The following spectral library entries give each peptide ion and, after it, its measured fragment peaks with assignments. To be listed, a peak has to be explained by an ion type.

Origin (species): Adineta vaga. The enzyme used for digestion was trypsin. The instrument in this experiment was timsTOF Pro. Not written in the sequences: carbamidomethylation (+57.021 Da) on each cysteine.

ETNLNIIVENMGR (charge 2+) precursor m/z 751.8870
327.132 12 b3-H2O
345.142 11 b3
430.230 5 a4
440.214 13 b4-H2O
455.260 3 int(NLNI)
458.226 9 b4
477.224 8 y4
572.269 16 b5
606.267 31 y5
667.341 16 b6-H2O
668.325 10 b6-NH3
685.350 22 b6
705.335 73 y6
743.371 6 prec-NH3++
780.417 8 b7-H2O
781.411 10 b7-NH3
798.430 6 b7
818.420 100 y7
897.501 3 b8
931.503 29 y8
1027.526 6 y9-H2O
1028.525 7 y9-NH3
1045.545 46 y9
1158.623 10 y10
1272.669 3 y11
ID confidence: secure

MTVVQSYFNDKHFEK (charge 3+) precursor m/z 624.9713
258.145 5 y2-H2O
314.154 18 b3-H2O
327.205 5 int(VVQ)
332.161 10 b3
560.286 31 y4
614.289 8 y9++
688.386 11 y5
803.412 8 y6
917.446 22 y7
1064.517 17 y8
1314.611 59 y10
1424.652 59 y11-H2O
1442.672 71 y11
1541.741 100 y12
1640.807 54 y13
1741.859 40 y14
ID confidence: secure